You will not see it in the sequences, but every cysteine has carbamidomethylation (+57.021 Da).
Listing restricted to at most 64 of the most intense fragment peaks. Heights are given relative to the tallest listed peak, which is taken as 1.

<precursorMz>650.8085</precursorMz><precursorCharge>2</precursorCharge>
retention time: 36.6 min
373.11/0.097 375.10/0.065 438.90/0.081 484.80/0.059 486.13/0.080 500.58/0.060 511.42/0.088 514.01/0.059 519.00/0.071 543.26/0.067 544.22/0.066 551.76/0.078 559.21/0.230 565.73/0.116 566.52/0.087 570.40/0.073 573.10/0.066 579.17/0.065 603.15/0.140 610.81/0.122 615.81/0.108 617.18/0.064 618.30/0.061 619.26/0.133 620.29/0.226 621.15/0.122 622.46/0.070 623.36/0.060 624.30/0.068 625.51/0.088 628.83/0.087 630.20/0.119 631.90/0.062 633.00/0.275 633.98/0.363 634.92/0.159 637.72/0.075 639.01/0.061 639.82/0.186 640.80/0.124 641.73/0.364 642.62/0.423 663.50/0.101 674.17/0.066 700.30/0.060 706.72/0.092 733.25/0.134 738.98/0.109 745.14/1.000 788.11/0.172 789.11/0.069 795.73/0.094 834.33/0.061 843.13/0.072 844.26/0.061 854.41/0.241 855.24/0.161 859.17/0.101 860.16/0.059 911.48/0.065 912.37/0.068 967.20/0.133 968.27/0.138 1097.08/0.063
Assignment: IGYSM[Oxidation]ITDAEGK, secure
Modifications: oxidation on M5
Intensity explained: 23%
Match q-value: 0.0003
Residues whose order the peaks leave open: I1-G2, S4-M5, D8-A9, E10-K12
Fragment matches:
373.11/0.097[none] 375.10/0.065[none] 438.90/0.081[none] 484.80/0.059[none] 486.13/0.080[none] 500.58/0.060[none] 511.42/0.088[none] 514.01/0.059[none] 519.00/0.071[y(5)+] 543.26/0.067[none] 544.22/0.066[none] 551.76/0.078[none] 559.21/0.230[none] 565.73/0.116[y(10)++] 566.52/0.087[none] 570.40/0.073[none] 573.10/0.066[none] 579.17/0.065[none] 603.15/0.140[y(6)-NH3+] 610.81/0.122[none] 615.81/0.108[none] 617.18/0.064[none] 618.30/0.061[none] 619.26/0.133[none] 620.29/0.226[y(6)+] 621.15/0.122[y(6)+ M+1] 622.46/0.070[none] 623.36/0.060[none] 624.30/0.068[none] 625.51/0.088[none] 628.83/0.087[none] 630.20/0.119[none] 631.90/0.062[none] 633.00/0.275[none] 633.98/0.363[none] 634.92/0.159[none] 637.72/0.075[none] 639.01/0.061[none] 639.82/0.186[none] 640.80/0.124[none] 641.73/0.364[parent-H2O++] 642.62/0.423[parent-NH3++] 663.50/0.101[none] 674.17/0.066[none] 700.30/0.060[none] 706.72/0.092[none] 733.25/0.134[y(7)+] 738.98/0.109[none] 745.14/1.000[none] 788.11/0.172[none] 789.11/0.069[none] 795.73/0.094[none] 834.33/0.061[none] 843.13/0.072[none] 844.26/0.061[none] 854.41/0.241[none] 855.24/0.161[none] 859.17/0.101[none] 860.16/0.059[none] 911.48/0.065[none] 912.37/0.068[none] 967.20/0.133[y(9)+] 968.27/0.138[b(9)+] 1097.08/0.063[none]

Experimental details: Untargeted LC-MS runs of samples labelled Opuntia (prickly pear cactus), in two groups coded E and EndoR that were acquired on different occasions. Proteins were subjected to digestion with trypsin. MS/MS fragmentation: CID. The fragment scans are low resolution (about ±0.5 m/z).